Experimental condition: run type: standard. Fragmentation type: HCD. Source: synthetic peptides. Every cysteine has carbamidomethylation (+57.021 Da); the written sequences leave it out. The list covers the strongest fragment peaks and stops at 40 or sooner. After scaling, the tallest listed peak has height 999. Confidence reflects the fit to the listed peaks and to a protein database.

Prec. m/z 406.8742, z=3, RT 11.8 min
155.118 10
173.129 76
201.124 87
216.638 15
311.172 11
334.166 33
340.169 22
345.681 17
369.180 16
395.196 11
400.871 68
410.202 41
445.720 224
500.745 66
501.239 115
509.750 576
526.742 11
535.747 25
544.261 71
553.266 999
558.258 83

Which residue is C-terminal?
Arginine (R).

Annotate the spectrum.
y3++ = 216.638, y5++ = 345.681, y6++ = 410.202, y7++ = 445.720, y8++ = 509.750, y8+++ = 340.169, y9++ = 553.266, y9+++ = 369.180, b2 = 201.124, y8-H2O++ = 500.745, y8-NH3++ = 501.239, y9-H2O++ = 544.261, b3-H2O = 311.172, a2 = 173.129, parent-H2O+++ = 400.871

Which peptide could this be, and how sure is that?
LSQAEEETRR
Reliability: 99%
Close rivals: nothing close